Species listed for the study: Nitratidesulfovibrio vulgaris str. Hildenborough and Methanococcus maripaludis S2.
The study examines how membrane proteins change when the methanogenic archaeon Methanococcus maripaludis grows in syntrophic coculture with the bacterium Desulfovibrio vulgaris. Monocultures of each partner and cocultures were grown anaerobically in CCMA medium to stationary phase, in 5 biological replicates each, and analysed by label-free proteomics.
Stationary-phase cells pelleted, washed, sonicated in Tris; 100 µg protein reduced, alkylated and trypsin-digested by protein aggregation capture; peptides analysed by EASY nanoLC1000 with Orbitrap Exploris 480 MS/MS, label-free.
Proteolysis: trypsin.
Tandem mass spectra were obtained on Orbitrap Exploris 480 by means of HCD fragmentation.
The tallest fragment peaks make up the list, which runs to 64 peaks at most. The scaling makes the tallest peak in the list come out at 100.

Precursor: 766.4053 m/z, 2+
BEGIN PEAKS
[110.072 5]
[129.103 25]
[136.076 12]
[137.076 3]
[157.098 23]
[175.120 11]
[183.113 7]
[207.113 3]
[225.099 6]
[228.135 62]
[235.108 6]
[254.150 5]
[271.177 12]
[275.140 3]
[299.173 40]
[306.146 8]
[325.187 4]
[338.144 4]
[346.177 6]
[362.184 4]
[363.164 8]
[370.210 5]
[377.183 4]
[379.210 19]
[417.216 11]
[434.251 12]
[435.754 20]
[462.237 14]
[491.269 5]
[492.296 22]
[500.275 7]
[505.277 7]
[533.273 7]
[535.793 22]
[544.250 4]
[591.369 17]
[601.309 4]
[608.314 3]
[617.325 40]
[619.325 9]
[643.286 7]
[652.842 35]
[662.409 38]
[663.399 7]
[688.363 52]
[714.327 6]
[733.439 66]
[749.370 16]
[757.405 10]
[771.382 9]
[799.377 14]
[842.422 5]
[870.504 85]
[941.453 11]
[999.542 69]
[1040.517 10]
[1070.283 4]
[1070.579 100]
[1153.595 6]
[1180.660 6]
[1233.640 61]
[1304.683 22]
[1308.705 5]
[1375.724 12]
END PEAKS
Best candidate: GVAAYAEHAAVLGFR
Certainty: 99%
Chemical formula: C70H106N20O19
Explained intensity: 84%
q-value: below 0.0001
From protein: Hydroxylamine reductase (hcp, P31101)
Location: 157-171
Protein's organism: Nitratidesulfovibrio vulgaris
Observed mass: 1530.796 Da
Residues whose order the peaks leave open: G1-V2, G13-F14
What each peak is:
1070.579: y10
870.504: y8
999.542: y9
733.439: y7
228.135: b3
1233.640: y11
688.363: y13++
617.325: y11++
299.173: b4
652.842: y12++
129.103: a2
157.098: b2
1304.683: y12
535.793: y10++
492.296: y4
435.754: y8++
379.210: y3
591.369: y5
462.237: b5
799.377: b8
271.177: a4
1375.724: y13
136.076: Imm-Y
175.120: y1
941.453: b10
757.405: p-H2O++
1040.517: b11
771.382: a8
306.146: int AAY
533.273: b6
505.277: a6
500.275: y9++
1153.595: b12
235.108: int AY
110.072: Imm-H
491.269: y9-H2O++
362.184: y3-NH3
377.183: int AAYA
608.314: y11-H2O++
207.113: int AY-CO